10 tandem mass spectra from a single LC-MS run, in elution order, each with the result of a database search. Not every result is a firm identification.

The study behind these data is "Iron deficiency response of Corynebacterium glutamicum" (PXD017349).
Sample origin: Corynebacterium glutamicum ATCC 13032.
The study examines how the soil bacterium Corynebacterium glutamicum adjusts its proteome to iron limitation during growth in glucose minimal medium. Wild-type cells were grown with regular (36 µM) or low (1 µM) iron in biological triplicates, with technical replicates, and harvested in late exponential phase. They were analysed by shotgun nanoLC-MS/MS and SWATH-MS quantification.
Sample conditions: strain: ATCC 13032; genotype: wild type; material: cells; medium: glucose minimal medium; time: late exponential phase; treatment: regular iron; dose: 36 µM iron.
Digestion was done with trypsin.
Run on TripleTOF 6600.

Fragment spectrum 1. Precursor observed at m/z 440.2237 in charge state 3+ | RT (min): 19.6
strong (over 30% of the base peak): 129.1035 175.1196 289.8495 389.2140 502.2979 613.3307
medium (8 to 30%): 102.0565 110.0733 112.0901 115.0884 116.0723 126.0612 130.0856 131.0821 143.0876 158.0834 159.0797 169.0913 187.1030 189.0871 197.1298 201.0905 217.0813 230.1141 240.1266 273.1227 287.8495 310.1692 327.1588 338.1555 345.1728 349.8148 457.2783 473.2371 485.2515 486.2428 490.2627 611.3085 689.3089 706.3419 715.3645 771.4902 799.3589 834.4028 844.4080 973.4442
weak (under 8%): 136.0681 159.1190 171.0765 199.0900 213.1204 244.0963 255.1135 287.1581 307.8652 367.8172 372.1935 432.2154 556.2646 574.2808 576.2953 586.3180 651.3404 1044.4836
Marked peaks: 175.1196 (y1), 389.2140 (y3), 502.2979 (y4), 613.3307 (y5-NH3), 273.1227 (y2-NH3), 189.0871 (a2), 217.0813 (b2), 345.1728 (b3), 799.3589 (b8-H2O), 689.3089 (b7), 230.1141 (int(SAA)), 556.2646 (b6-H2O), 574.2808 (b6)
First choice: SEKSAADQIVDR
Estimated confidence: firm, 99%
Error: -2.4 ppm; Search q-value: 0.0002; Protein: Catalase core domain-containing protein (cgR_0332, A0AB72V7U6)

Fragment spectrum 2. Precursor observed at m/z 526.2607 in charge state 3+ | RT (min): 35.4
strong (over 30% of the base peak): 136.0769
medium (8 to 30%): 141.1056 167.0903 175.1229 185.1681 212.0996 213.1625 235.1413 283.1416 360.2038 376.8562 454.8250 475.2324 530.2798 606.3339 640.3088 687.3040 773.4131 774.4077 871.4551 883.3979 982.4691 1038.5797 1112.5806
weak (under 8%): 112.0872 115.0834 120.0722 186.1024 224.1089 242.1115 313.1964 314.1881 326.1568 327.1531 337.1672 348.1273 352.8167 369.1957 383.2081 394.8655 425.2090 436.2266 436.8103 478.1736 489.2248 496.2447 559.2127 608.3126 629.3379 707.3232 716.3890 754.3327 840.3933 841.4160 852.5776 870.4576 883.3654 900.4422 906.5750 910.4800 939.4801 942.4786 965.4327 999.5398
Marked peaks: 136.0769 (Imm-Y), 687.3040 (y6), 360.2038 (y3), 175.1229 (y1), 1112.5806 (y10), 606.3339 (y11++), 475.2324 (y4), 982.4691 (y9-NH3), 883.3979 (y8-NH3), 348.1273 (b3-H2O), 112.0872 (Imm-R-NH3), 900.4422 (y8)
First choice: DSYVLVGRPDDNAR
Estimated confidence: good, 90%
Error: -2.4 ppm; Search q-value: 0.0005; Protein: 3-oxoacyl-(Acyl-carrier-protein) synthase (Cgl2495, Q8NMS0)

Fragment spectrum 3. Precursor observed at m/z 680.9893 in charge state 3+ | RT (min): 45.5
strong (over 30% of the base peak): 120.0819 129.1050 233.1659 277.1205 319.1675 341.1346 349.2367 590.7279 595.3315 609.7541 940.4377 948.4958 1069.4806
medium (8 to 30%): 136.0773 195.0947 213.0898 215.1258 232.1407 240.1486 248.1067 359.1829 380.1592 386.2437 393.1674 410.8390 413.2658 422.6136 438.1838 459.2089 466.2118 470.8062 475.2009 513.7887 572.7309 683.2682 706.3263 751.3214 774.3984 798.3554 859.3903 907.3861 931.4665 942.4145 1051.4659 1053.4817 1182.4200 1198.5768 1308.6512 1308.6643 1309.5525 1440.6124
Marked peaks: 120.0819 (Imm-F), 1069.4806 (y9), 940.4377 (y8), 233.1659 (a2), 136.0773 (Imm-Y), 232.1407 (y2), 1051.4659 (y9-H2O)
First choice: IFENPDQKETEDYISGR
Estimated confidence: good, 90%
Error: +1.2 ppm; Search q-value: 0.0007; Protein: Phosphate import ATP-binding protein PstB (pstB, Q8NMK1)

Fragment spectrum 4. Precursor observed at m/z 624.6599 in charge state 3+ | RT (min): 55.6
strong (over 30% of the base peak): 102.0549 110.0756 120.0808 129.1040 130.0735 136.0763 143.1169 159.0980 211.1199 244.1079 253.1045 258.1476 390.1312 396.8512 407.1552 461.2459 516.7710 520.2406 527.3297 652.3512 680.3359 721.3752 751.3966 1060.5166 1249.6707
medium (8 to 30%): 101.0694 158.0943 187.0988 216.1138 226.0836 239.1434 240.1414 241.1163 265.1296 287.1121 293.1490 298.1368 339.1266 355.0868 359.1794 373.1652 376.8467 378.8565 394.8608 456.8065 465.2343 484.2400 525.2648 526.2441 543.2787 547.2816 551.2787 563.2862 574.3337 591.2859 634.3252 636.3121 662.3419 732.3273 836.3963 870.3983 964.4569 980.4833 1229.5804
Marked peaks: 680.3359 (b6), 258.1476 (y2-NH3), 143.1169 (a2), 136.0763 (Imm-Y), 461.2459 (y3), 520.2406 (int(INEY)), 102.0549 (Imm-E), 407.1552 (int(NEY)), 543.2787 (b5), 101.0694 (Imm-Q), 547.2816 (y8++), 574.3337 (y4), 980.4833 (y7), 526.2441 (b5-NH3), 525.2648 (b5-H2O)
First choice: GLEKDHVINEYLWQK
Estimated confidence: good, 90%
Error: +0.1 ppm; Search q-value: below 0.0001; Protein: tRNA (guanine-N(7)-)-methyltransferase (trmB, Q8NLS3)

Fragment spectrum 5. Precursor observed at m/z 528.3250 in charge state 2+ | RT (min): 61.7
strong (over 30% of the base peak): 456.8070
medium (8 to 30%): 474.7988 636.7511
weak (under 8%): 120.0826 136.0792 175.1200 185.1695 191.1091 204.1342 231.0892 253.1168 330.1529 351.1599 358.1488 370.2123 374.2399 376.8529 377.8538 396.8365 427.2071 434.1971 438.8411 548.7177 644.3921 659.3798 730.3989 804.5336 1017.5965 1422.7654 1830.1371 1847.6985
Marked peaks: 204.1342 (y2), 374.2399 (y4), 659.3798 (y7), 730.3989 (y8)
First choice: VLIADAVGLGK
Estimated confidence: good, 90%
Error: -3.0 ppm; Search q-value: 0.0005; Protein: Superfamily II DNA/RNA helicases, SNF2 family (Cgl0739, Q8NSD7)

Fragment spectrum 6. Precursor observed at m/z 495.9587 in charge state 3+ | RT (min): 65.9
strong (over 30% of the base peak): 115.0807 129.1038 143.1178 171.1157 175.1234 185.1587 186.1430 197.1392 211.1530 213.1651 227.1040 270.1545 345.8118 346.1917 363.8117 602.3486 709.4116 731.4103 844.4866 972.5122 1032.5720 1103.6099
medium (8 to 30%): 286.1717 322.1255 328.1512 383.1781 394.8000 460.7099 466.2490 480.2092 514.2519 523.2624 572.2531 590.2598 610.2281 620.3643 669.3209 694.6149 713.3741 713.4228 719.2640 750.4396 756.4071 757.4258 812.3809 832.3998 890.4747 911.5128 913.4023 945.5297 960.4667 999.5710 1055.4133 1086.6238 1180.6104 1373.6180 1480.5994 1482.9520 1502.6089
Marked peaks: 731.4103 (y6), 1103.6099 (y10), 143.1178 (a2), 171.1157 (b2), 1032.5720 (y9), 844.4866 (y7), 945.5297 (y8)
First choice: AVVLASTIEEAVKR
Estimated confidence: good, 90%
Error: -1.3 ppm; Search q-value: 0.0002; Protein: Polyketide synthase modules and related proteins (Cgl2871, Q8NLR7)

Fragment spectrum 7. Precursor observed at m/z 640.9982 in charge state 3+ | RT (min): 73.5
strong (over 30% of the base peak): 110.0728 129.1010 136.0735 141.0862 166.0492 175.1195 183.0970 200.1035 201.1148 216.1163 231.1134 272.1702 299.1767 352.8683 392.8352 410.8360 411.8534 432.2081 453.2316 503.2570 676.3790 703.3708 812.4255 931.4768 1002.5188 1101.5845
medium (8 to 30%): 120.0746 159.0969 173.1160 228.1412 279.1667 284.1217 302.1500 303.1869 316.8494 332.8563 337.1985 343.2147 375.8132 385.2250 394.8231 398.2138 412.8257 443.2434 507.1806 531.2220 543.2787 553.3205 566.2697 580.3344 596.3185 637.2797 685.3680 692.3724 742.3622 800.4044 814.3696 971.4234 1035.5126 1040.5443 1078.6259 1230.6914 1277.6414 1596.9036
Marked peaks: 200.1035 (b2), 1002.5188 (y10), 703.3708 (y7), 299.1767 (b3), 1101.5845 (y11), 503.2570 (y5), 931.4768 (y9), 175.1195 (y1), 685.3680 (y7-H2O)
First choice: AQVMDFKVADLSLAEAGR
Estimated confidence: good, 90%
Error: -2.5 ppm; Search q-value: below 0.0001; Protein: Adenosylhomocysteinase (ahcY, A4QC87)

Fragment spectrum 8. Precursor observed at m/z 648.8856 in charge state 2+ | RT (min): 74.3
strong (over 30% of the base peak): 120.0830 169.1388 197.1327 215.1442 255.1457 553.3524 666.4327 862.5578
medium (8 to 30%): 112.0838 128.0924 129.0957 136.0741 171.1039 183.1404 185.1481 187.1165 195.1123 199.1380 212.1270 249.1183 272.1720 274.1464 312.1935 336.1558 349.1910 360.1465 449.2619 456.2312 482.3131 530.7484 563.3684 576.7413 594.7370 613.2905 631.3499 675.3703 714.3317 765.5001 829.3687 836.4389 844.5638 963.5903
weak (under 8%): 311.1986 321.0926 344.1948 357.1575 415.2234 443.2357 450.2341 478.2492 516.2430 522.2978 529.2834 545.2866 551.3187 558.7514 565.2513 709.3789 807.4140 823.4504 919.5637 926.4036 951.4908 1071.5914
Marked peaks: 862.5578 (y8), 666.4327 (y6), 120.0830 (Imm-F), 553.3524 (y5), 255.1457 (y2-NH3), 482.3131 (y4), 272.1720 (y2), 765.5001 (y7), 336.1558 (int(SFT)), 631.3499 (b6), 963.5903 (y9)
First choice: VSFTPVLAPLPR
Estimated confidence: firm, 99%
Error: -2.7 ppm; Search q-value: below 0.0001; Protein: N-acetyl-gamma-glutamyl-phosphate reductase (argC, Q59279)

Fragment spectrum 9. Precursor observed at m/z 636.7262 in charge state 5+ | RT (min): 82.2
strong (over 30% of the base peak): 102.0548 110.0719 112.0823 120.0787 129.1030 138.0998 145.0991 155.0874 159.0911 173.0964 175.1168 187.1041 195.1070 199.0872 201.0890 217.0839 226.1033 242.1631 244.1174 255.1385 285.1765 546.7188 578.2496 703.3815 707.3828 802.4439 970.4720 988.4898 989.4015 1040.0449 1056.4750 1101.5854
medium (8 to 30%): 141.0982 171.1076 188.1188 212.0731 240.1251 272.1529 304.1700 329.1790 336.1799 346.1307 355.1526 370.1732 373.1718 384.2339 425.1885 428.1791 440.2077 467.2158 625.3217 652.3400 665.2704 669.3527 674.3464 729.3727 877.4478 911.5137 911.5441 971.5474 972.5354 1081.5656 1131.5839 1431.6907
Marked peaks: 802.4439 (y6), 110.0719 (Imm-H), 175.1168 (y1), 145.0991 (a2), 159.0911 (Imm-W), 1101.5854 (y8), 102.0548 (Imm-E), 1040.0449 (y17++), 911.5137 (y14++), 373.1718 (b4), 355.1526 (b4-H2O)
First choice: TAAEGVSEENIAADVNRLHTLWEQIKER
Estimated confidence: tentative, 60%
Runners-up: something unlisted [tentative, 40%]

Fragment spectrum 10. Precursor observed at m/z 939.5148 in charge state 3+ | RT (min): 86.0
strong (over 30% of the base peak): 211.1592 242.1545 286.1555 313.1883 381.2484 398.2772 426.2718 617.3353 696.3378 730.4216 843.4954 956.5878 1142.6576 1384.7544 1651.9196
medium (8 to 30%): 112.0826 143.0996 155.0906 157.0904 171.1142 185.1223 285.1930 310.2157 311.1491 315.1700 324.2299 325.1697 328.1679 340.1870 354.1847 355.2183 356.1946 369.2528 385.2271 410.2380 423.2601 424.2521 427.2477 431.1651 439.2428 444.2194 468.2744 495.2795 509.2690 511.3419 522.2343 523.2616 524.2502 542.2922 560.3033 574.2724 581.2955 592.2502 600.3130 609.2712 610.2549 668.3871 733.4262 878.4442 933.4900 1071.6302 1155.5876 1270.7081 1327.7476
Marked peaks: 313.1883 (b4), 242.1545 (b3), 617.3353 (y7), 956.5878 (y10), 426.2718 (b5), 730.4216 (y8), 398.2772 (a5), 843.4954 (y9), 1651.9196 (y19), 1384.7544 (y16), 1142.6576 (y12), 286.1555 (y3-NH3), 171.1142 (b2), 1071.6302 (y11), 285.1930 (a4), 1327.7476 (y15), 600.3130 (y7-NH3), 315.1700 (int(GGTV)), 369.2528 (int(LAAL)), 1270.7081 (y14), 324.2299 (int(LIP))
First choice: GLAALIPSGPSNSPGLGGGAADIILGGTVGAR
Estimated confidence: good, 90%
Error: +1.2 ppm; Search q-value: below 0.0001; Protein: Predicted transcriptional regulators (Cgl3094, Q8NL55)